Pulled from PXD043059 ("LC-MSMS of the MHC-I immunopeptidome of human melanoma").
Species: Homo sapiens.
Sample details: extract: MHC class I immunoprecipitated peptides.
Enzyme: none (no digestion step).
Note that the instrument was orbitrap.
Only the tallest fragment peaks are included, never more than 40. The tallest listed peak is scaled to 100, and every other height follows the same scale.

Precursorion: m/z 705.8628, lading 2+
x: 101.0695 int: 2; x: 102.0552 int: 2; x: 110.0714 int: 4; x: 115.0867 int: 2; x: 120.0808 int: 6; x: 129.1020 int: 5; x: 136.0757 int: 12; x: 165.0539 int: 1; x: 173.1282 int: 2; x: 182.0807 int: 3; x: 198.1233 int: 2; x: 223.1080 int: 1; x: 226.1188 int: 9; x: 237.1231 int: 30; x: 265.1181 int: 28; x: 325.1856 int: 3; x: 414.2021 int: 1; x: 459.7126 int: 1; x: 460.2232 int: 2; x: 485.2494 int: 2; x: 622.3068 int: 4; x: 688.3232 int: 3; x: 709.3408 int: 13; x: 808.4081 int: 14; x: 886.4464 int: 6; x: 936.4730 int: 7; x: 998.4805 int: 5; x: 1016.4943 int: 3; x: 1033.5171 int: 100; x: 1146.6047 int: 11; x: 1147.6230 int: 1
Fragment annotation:
101.07: immonium Q
110.07: immonium H
120.08: immonium F
136.08: immonium Y
198.12: internal-PQ-CO
226.12: internal-PQ
237.12: a2
265.12: b2
325.19: internal-PQV
460.22: y7-NH3(2+)
485.25: y3
622.31: y4
709.34: y5
808.41: y6
936.47: y7
1016.49: y8-NH3
1033.52: y8
1146.60: y9
Peptide candidates:
1. TYLPQVSHYRF (99%)
Modifications: none
Formula: C67H95N17O17
Bond coverage: 7 of 10
From protein: Exocyst complex component 6B (EXOC6B, Q9Y2D4)